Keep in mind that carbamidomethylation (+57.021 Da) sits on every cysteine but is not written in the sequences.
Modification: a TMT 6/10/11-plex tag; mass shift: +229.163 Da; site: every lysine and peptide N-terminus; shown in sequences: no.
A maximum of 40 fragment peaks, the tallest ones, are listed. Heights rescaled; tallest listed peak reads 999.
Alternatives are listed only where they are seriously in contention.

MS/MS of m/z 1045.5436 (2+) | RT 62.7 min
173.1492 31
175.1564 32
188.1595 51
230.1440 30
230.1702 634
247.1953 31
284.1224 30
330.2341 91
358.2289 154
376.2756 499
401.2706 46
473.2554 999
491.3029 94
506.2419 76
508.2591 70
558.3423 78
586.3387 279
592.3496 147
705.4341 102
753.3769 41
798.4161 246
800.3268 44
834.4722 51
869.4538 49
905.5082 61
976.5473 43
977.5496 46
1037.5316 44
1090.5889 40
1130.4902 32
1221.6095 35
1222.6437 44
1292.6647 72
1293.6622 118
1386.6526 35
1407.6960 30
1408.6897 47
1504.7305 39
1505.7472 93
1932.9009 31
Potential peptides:
- QDLPN[Deamidated]AMNAAEITDK 99%
Mods: deamidation on N5
Monoisotopic mass: 2089.0767 Da
Mass error: -1.9 ppm
Explained intensity: 81%
Measured neutral mass: 2089.073 Da
Marked peaks: 376.2756 -> y1, 491.3029 -> y2, 592.3496 -> y3, 705.4341 -> y4, 834.4722 -> y5, 905.5082 -> y6, 976.5473 -> y7, 1090.5889 -> y8, 1292.6647 -> y10, 1407.6960 -> y11, 1504.7305 -> y12, 358.2289 -> b1, 473.2554 -> b2, 586.3387 -> b3, 798.4161 -> b5, 869.4538 -> b6, 330.2341 -> a1, 558.3423 -> a3, 284.1224 -> int. PN[Deamidated]A, 230.1702 -> tag ion, 977.5496 -> y7 M+1, 1408.6897 -> y11 M+1

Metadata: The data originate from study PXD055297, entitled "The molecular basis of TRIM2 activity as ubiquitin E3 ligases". The study covers Homo sapiens and Mus musculus. Experimental condition: method: TMT isobaric labelling, high pH reversed-phase fractionation, nanoLC-MS/MS DDA; fraction: fraction 7. The digestion used trypsin. Fragmentation type: HCD.